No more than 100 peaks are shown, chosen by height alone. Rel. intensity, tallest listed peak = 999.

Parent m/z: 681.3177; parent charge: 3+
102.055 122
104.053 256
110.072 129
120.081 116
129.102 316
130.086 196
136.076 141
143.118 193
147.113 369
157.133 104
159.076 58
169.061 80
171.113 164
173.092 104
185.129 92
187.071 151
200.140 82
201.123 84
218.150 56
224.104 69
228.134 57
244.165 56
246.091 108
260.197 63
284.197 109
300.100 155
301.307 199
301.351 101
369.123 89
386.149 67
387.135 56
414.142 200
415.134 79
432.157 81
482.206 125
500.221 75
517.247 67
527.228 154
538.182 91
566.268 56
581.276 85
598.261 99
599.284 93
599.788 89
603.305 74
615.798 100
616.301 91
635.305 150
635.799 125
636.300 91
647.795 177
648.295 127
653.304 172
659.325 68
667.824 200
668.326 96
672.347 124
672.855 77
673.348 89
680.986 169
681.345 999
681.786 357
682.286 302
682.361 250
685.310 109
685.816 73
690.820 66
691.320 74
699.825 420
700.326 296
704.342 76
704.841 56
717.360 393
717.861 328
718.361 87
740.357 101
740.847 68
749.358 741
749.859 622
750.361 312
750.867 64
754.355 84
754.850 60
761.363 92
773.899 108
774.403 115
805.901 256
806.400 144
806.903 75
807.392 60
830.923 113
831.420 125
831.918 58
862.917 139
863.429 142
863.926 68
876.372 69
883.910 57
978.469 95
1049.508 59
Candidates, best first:
1. EGMNIVEAM[Oxidation]ERFGSRN[Deamidated]GK 0.90
Precursor error: -2.2 ppm
Explained intensity: 50%
Bonds covered: 7 of 17
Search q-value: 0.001
Observed mass: 2040.931 Da
Identified fragments: 102.055 -> a1, 104.053 -> M immonium, 120.081 -> F immonium, 129.102 -> y1-H2O, 130.086 -> y1-NH3, 147.113 -> y1, 159.076 -> a2, 169.061 -> b2-H2O, 187.071 -> b2, 300.100 -> b3-H2O, 414.142 -> b4-H2O, 432.157 -> b4, 527.228 -> b5-H2O, 603.305 -> y11-CH4SO(2+), 635.305 -> y11(2+), 667.824 -> y12-CH4SO(2+), 668.326 -> y12-CH4SO(2+) isotope, 690.820 -> y12-H2O(2+), 691.320 -> y12-H2O(2+) isotope, 699.825 -> y12(2+), 700.326 -> y12(2+) isotope, 717.360 -> y13-CH4SO(2+), 717.861 -> y13-CH4SO(2+) isotope, 718.361 -> y13-CH4SO(2+) 2nd isotope, 740.357 -> y13-H2O(2+), 740.847 -> y13-NH3(2+), 749.358 -> y13(2+), 749.859 -> y13(2+) isotope, 750.361 -> y13(2+) 2nd isotope, 750.867 -> y13(2+) 3rd isotope, 773.899 -> y14-CH4SO(2+), 774.403 -> y14-CH4SO(2+) isotope, 805.901 -> y14(2+), 806.400 -> y14(2+) isotope, 806.903 -> y14(2+) 2nd isotope, 830.923 -> y15-CH4SO(2+), 831.420 -> y15-CH4SO(2+) isotope, 831.918 -> y15-CH4SO(2+) 2nd isotope, 862.917 -> y15(2+)

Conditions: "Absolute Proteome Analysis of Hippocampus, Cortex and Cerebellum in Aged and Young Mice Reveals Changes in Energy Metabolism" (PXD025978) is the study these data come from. The sample originates from Mus musculus. Experimental condition: strain: C57BL/10J; extract: SDS lysate, MED FASP LysC and trypsin digest. Protease used: trypsin. For these measurements the instrument was Q Exactive HF and fragmentation was done by HCD.